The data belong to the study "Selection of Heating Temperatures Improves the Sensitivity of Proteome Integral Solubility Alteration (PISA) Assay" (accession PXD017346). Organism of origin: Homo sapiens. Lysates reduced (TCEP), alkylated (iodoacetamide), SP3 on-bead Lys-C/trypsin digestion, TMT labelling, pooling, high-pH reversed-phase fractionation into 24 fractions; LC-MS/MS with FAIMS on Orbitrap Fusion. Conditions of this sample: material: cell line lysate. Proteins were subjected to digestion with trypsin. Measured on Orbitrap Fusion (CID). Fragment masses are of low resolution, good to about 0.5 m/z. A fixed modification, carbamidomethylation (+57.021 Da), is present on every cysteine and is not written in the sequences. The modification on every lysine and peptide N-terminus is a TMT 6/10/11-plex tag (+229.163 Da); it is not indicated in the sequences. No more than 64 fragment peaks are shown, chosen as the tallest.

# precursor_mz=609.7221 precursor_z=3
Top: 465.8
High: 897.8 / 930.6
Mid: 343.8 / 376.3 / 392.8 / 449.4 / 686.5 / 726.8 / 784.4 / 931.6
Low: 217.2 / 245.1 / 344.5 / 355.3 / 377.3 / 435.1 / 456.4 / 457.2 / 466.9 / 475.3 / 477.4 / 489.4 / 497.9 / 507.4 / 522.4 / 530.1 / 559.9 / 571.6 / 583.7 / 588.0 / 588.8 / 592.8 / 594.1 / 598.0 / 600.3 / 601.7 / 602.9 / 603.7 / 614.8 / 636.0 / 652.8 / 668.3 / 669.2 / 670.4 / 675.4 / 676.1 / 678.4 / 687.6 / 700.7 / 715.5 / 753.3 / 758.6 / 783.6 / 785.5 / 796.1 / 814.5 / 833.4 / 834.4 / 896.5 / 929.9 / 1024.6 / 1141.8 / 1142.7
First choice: AVITIGIPFPNVK
Confidence: 0.99
Mods: only the fixed ones | Formula: C82[13C]8H149N17[15N]2O20 | Monoisotopic mass: 1826.1435 Da | Precursor error: +0.5 ppm | Share of listed intensity explained: 60% | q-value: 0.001 | From protein: Fanconi anemia group J protein (BRIP1, Q9BX63) | Position in protein: 778-790 | Precursor neutral mass: 1826.144 Da | Residues whose order the peaks leave open: A1-G6, P10-N11
What each peak is:
ion	m/z
y1+	376.3
y2+	475.3
y4+	686.5
y4++	343.8
y5+	833.4
y6+	930.6
y6++	465.8
b6+	784.4
b6++	392.8
b7++	449.4
b8++	497.9
b9+	1141.8
b12++	726.8
y1+ isotope	377.3
y4+ isotope	687.6
b6+ isotope	785.5
y5+ isotope	834.4
y6+ isotope	931.6
b9+ isotope	1142.7